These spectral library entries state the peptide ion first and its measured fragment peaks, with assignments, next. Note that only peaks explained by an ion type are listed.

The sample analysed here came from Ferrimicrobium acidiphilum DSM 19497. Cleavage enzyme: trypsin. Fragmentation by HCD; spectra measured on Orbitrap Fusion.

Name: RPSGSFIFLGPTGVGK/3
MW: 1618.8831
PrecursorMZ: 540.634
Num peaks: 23
204.1351 4 y2
233.1653 5 internal-FI-CO
261.1610 7 internal-FI
279.6654 5 y6^2
360.2264 5 y4
364.7192 3 y8^2
373.2066 9 b7^2
412.2198 6 internal-PTGVG
446.7382 13 b8^2
461.2738 4 y5
485.2487 5 b5
558.3268 36 y6
597.3387 6 y7-H2O
604.3266 4 a6
615.3483 100 y7
632.3175 54 b6
717.4048 15 a7
728.4325 32 y8
745.4020 78 b7
864.4728 10 a8
875.5025 23 y9
892.4706 73 b8
1062.5707 5 b10
Probability: 99%

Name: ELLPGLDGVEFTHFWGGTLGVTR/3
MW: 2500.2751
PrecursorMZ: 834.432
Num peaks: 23
215.1379 9 a2
225.1233 2 b2-H2O
243.1330 18 b2
268.1654 1 internal-LPG
356.2162 4 b3
383.1905 4 internal-PGLD
716.0295 64 y20^3
739.8734 2 y13^2
753.7250 13 y21^3
760.4329 6 y8
804.4084 3 y14^2
882.4487 13 y16^2
939.9626 11 y17^2
946.5134 11 y9
996.5045 6 y18^2
1025.0160 11 y19^2
1073.5416 100 y20^2
1093.5784 5 y10
1130.0809 4 y21^2
1230.6376 3 y11
1331.6855 2 y12
1478.7451 2 y13
1607.7909 2 y14
Probability: 99%